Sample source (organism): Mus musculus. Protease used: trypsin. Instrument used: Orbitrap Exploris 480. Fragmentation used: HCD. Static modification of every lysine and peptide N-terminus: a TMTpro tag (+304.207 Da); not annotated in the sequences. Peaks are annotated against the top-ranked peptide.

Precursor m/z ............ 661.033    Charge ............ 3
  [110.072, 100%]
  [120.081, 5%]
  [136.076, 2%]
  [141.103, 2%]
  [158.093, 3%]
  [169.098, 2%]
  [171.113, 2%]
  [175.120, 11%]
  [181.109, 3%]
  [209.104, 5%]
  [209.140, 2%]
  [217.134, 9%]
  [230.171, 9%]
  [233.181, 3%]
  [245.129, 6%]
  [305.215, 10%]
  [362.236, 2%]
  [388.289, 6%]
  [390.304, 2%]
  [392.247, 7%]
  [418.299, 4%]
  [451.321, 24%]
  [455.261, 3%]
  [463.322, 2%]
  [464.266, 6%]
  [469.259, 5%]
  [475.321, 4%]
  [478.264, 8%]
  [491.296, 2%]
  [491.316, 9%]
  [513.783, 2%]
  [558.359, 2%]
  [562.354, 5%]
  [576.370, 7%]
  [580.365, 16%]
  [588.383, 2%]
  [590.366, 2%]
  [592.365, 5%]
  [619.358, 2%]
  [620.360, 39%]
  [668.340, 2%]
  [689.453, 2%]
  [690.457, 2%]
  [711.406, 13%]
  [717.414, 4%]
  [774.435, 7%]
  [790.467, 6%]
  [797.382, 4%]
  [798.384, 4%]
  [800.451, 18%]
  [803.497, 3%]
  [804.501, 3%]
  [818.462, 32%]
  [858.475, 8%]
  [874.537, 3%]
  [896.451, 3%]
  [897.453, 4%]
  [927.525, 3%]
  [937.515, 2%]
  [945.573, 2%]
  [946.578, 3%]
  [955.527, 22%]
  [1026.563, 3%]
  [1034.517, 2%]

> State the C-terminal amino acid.
Lysine, K.

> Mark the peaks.
y1 +K = 451.321, y2 +E = 580.365, y3 +M = 711.406, y4 +F = 858.475, b1 +S = 392.247, b2 +V = 491.316, b3 +E = 620.360, b4 +P = 717.414, b5 +T = 818.462, b6 +H = 955.527, b6^2 = 478.264, b7 +A = 1026.563, b7^2 = 513.783, y2-H2O = 562.354, b5-H2O = 800.451, b6-H2O = 937.515, b6-H2O^2 = 469.259, a2 = 463.322, a3 = 592.365, a5 = 790.467, a6 = 927.525, int(AP-CO) = 141.103, int(AP) = 169.098, int(HA-CO) = 181.109, int(HA) = 209.104, int(PF-CO) = 217.134, int(PF) = 245.129, imm(H) = 110.072, imm(F) = 120.081, whole tag = 305.215

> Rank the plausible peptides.
SVEPTHAPFMEK
P(correct): 99%
Apparently also in the isolation window: GITINAAHVEYSTAAR, charge 3, m/z 660.03; its peaks: y1 = 175.120, b2 = 475.321, b3 = 576.370, y6 = 668.340, b4 = 689.453, y7 = 797.382, b5 = 803.497, b6 = 874.537, y8 = 896.451, b7 = 945.573